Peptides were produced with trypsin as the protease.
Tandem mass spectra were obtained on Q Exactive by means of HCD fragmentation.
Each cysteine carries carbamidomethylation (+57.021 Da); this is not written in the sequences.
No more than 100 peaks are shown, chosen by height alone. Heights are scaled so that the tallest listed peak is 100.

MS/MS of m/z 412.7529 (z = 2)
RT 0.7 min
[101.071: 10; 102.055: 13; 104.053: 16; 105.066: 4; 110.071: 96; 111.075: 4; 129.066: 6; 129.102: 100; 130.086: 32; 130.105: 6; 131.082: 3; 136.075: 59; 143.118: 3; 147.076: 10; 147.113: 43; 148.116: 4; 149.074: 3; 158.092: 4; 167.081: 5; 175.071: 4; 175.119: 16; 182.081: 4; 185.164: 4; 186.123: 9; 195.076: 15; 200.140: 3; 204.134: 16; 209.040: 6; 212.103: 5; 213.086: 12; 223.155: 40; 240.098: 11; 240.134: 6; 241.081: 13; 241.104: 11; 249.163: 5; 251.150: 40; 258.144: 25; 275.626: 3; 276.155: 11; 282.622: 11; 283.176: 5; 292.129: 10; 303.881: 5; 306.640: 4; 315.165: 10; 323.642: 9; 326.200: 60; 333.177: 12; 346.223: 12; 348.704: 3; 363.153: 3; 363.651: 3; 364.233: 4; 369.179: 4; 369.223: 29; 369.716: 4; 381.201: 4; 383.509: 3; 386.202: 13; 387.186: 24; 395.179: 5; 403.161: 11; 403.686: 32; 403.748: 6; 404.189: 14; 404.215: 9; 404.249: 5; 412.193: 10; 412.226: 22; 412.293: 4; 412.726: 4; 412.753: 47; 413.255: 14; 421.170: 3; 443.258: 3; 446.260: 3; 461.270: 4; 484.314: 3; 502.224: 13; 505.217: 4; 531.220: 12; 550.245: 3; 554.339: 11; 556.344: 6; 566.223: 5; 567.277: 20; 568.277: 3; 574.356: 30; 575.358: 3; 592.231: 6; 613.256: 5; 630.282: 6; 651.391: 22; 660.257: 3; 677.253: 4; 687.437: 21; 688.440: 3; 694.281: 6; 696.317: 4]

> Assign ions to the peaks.
y_1-H2O (129.102), immonium H (110.071), p²⁺ (412.753), y_1 (147.113), a_2 (223.155), b_2 (251.150), y_1-NH3 (130.086), y_5 (574.356), y_6 (687.437), y_2 (204.134), p²⁺ isotope (413.255), immonium E (102.055), b_3-H2O (346.223), y_3 (333.177), y_3-H2O (315.165), y_2-H2O (186.123), y_5-H2O (556.344), y_1-H2O isotope (130.105), p-H2O²⁺ (403.748), p-H2O²⁺ isotope (404.249), y_4 (461.270), b_3 (364.233), y_1 isotope (148.116), immonium H isotope (111.075), y_5 isotope (575.358), y_4-H2O (443.258), LIKE internal (484.314), y_6 isotope (688.440)

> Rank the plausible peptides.
1. HLIKEGK: firm

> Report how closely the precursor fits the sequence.
Expected m/z 412.7531; deviation -0.4 ppm.